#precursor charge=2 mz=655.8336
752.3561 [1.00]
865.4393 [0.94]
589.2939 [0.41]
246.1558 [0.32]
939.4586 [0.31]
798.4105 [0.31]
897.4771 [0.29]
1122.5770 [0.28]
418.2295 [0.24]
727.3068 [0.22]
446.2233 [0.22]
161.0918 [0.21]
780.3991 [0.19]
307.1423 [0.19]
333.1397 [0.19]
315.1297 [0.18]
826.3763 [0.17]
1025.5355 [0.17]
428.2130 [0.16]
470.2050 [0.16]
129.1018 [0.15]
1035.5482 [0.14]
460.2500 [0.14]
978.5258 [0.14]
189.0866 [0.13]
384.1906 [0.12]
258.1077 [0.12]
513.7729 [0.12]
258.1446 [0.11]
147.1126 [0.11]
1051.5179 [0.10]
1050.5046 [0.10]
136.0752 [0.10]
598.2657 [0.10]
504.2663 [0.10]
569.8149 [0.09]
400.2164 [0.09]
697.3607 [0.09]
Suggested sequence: TSSGILYEVDAR
Certainty: near certain, 99%
PTMs: none | Error: +1.0 ppm | Explained intensity: 61% | Bond coverage: 8 of 11 | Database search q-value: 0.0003
Peaks accounted for:
- 136.0752: imm. Y
- 161.0918: a2
- 189.0866: b2
- 246.1558: y2
- 258.1077: b3-H2O
- 258.1446: internal SGI
- 315.1297: b4-H2O
- 333.1397: b4
- 418.2295: a5
- 428.2130: b5-H2O
- 446.2233: b5
- 460.2500: y4
- 589.2939: y5
- 752.3561: y6
- 865.4393: y7
- 978.5258: y8
- 1035.5482: y9
- 1122.5770: y10

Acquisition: Conditions of this sample: material: biological traces on historical clothing; extract: SDS-PAGE single band, trypsin digest. Cleaved with trypsin. Spectra were acquired on Orbitrap Astral.